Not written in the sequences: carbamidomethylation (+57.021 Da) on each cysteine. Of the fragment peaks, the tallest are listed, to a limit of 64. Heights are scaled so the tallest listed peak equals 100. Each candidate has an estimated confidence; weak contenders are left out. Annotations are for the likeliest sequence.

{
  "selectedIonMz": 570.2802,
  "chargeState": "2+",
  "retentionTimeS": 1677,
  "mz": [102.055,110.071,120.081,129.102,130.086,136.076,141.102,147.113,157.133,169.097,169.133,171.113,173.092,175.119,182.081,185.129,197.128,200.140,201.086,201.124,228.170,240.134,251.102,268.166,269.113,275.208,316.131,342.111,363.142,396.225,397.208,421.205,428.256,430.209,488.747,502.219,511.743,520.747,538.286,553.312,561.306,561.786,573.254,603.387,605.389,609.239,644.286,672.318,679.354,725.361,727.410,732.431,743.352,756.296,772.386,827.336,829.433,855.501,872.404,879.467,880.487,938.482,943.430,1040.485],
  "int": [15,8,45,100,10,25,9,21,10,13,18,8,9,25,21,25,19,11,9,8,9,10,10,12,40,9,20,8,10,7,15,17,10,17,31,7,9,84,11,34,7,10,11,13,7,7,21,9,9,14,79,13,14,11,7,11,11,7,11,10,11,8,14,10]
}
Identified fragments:
182.081 → y1
269.113 → y2
397.208 → y3
725.361 → y6
872.404 → y7
943.430 → y8
1040.485 → y9
520.747 → y9++
197.128 → b2
268.166 → b3
672.318 → b6
743.352 → b7
251.102 → y2-H2O
488.747 → y9-CH4SO++
511.743 → y9-H2O++
679.354 → b7-CH4SO
169.133 → a2
538.286 → parent-CH4SO++
316.131 → PAM[+15.9949] internal
502.219 → PAM[+15.9949]W internal
573.254 → PAM[+15.9949]WA internal
644.286 → PAM[+15.9949]WAA internal
136.076 → immonium Y
Suggested sequence: VPAM[+15.9949]WAAKSY
Confidence: 0.99
Modifications: oxidation on M4 | Molecular formula: C53H78N12O14S | Calculated mass: 1138.5481 Da | Mass error: -2.0 ppm | Intensity explained: 39% | Neutral mass: 1138.546 Da | Cleavage: one end was not made by the enzyme

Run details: Experimental condition: run type: standard; material: synthetic tryptic peptide pool. Which instrument and fragmentation? Orbitrap Fusion ETD and HCD. Origin: chemical peptide synthesis.